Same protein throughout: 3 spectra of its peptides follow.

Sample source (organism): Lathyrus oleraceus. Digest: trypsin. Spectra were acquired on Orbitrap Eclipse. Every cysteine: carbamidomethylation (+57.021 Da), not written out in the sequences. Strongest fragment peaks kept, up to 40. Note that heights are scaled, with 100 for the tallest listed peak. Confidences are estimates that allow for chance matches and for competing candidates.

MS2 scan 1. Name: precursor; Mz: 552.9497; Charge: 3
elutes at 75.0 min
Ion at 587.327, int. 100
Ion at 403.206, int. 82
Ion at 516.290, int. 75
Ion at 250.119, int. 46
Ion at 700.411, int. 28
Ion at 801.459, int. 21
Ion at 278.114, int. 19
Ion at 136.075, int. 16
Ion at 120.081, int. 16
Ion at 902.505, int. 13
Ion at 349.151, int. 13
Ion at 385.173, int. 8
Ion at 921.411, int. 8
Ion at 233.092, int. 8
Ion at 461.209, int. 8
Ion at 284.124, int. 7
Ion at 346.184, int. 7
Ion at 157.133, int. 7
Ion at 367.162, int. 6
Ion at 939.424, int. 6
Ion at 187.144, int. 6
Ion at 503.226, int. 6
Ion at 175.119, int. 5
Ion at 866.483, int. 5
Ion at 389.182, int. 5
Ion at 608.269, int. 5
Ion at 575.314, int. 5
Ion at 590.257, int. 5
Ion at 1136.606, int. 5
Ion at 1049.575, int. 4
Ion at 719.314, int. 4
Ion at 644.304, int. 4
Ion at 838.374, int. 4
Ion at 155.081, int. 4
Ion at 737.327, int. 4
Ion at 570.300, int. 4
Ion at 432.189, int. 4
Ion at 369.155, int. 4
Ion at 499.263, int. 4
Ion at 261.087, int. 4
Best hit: NYATASFTTLAIGNGR
How sure: near certain, 99%
Alternatives: n/a
Labelled peaks: 120.081 -> imm F; 136.075 -> imm Y; 175.119 -> y_1; 250.119 -> a_2; 261.087 -> b_2-NH3; 278.114 -> b_2; 346.184 -> y_3; 349.151 -> b_3; 403.206 -> y_4; 432.189 -> b_4-H2O; 499.263 -> y_5-NH3; 503.226 -> b_5-H2O; 516.290 -> y_5; 570.300 -> y_6-NH3; 587.327 -> y_6; 590.257 -> b_6-H2O; 608.269 -> b_6; 700.411 -> y_7; 737.327 -> b_7-H2O; 801.459 -> y_8; 838.374 -> b_8-H2O; 902.505 -> y_9; 939.424 -> b_9-H2O; 1049.575 -> y_10; 1136.606 -> y_11

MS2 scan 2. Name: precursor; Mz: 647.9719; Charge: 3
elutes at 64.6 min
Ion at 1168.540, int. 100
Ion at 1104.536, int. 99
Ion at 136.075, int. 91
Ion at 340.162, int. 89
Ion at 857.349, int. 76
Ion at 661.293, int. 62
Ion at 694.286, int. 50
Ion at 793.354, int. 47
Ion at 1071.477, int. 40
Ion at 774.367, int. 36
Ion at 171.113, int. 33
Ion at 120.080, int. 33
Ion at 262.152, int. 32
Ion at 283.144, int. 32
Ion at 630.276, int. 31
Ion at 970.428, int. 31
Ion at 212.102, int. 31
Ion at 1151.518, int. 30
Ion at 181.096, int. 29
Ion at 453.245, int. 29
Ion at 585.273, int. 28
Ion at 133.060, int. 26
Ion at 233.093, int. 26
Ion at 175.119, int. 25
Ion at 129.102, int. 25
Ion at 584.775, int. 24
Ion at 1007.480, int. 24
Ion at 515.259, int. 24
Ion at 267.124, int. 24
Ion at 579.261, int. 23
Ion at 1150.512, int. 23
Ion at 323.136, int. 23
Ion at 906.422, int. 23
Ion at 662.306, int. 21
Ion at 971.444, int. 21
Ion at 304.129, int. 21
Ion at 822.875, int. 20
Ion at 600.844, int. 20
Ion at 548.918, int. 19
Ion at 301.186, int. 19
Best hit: YSAPNQIPTIYDM(+15.99)QER
How sure: near certain, 99%
Alternatives: n/a
Labelled peaks: 136.075 -> imm Y; 175.119 -> y_1; 212.102 -> int(PN); 233.093 -> b_2-H2O; 304.129 -> b_3-H2O; 340.162 -> int(PNQ); 453.245 -> int(PNQI); 515.259 -> y_4-CH4SO; 579.261 -> y_4; 584.775 -> y_9++; 585.273 -> y_9++ isotope; 661.293 -> b_6; 694.286 -> y_5; 774.367 -> b_7; 793.354 -> y_6-CH4SO; 857.349 -> y_6; 970.428 -> y_7; 1007.480 -> y_8-CH4SO; 1071.477 -> y_8; 1104.536 -> y_9-CH4SO; 1150.512 -> y_9-H2O; 1151.518 -> y_9-NH3; 1168.540 -> y_9

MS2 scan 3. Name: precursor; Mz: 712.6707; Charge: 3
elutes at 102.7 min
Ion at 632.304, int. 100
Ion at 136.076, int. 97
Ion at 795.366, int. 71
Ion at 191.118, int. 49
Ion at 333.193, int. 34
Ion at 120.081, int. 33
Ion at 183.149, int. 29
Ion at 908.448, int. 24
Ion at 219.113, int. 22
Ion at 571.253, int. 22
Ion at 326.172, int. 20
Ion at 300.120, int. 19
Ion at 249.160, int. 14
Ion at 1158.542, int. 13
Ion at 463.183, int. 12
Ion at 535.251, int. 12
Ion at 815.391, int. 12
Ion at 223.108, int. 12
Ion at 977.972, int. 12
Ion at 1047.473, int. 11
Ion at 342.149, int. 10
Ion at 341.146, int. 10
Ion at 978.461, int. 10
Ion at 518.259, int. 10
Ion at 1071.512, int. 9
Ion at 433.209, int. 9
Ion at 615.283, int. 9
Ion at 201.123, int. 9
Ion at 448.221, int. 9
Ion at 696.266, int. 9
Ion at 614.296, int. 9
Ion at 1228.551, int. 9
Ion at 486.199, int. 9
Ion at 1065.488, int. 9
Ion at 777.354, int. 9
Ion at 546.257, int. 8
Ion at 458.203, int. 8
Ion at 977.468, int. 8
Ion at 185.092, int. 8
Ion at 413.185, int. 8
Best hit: AFVDPIDGYSYIYPSDWK
How sure: near certain, 99%
Alternatives: n/a
Labelled peaks: 120.081 -> imm F; 136.076 -> imm Y; 185.092 -> int(PS); 191.118 -> a_2; 219.113 -> b_2; 300.120 -> int(PSD); 326.172 -> int(DPI); 333.193 -> y_2; 433.209 -> b_4; 448.221 -> y_3; 463.183 -> int(YPSD); 486.199 -> int(PSDW); 535.251 -> y_4; 546.257 -> int(PIDGY); 614.296 -> y_5-H2O; 615.283 -> y_5-NH3; 632.304 -> y_5; 777.354 -> y_6-H2O; 795.366 -> y_6; 815.391 -> b_8; 908.448 -> y_7; 978.461 -> b_9; 1047.473 -> b_10-H2O; 1065.488 -> b_10; 1071.512 -> y_8; 1158.542 -> y_9; 1228.551 -> b_11

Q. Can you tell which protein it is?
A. PsbP C-terminal domain-containing protein (KIW84_066365, A0A9D4WJD8, Pisum sativum).

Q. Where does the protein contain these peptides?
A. AFVDPIDGYSYIYPSDWK (86-103), YSAPNQIPTIYDMQER (154-169), NYATASFTTLAIGNGR (187-202).

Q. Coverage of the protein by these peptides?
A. A total of 50 of 234 residues (21%).